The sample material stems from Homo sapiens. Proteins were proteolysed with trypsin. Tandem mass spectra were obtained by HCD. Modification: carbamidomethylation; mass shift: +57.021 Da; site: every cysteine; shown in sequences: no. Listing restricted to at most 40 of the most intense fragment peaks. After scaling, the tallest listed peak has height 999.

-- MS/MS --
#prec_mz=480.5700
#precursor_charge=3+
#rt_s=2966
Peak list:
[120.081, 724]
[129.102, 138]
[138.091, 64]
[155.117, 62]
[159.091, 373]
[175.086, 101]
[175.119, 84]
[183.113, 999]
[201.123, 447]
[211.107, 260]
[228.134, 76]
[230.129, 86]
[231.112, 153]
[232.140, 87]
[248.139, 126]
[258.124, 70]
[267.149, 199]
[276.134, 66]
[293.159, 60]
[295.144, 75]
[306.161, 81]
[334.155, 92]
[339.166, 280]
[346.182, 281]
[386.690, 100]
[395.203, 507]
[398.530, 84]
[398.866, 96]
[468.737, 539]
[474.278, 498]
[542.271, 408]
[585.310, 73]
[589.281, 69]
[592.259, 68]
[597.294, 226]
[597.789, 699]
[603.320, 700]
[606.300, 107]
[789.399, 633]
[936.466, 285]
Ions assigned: 175.119 is y1 +R, 232.140 is y2 +G, 346.182 is y3 +N, 474.278 is y4 +K, 603.320 is y5 +E, 789.399 is y6 +W, 395.203 is y6(2+), 936.466 is y7 +F, 468.737 is y7(2+), 542.271 is y8(2+) +F, 606.300 is y9(2+) +Q, 585.310 is y5-H2O, 293.159 is y5-H2O(2+), 386.690 is y6-NH3(2+), 597.294 is y9-H2O(2+), 597.789 is y9-NH3(2+), 211.107 is b2-H2O, 339.166 is b3-H2O, 201.123 is a2, 228.134 is internal-VQ, 248.139 is internal-QF-CO, 267.149 is internal-FF-CO, 276.134 is internal-QF, 295.144 is internal-FF, 306.161 is internal-FW-CO, 334.155 is internal-FW, 120.081 is imm(F), 159.091 is imm(W)
ID: EVQFFWEKNGR
Confidence: fairly high, 90%
Modifications: none
Elemental formula: C67H94N18O18
Monoisotopic mass: 1438.6993 Da
Explained intensity: 80%
Backbone bonds with an ion: 9 of 10
Taxon: Homo sapiens
Measured neutral mass: 1438.688 Da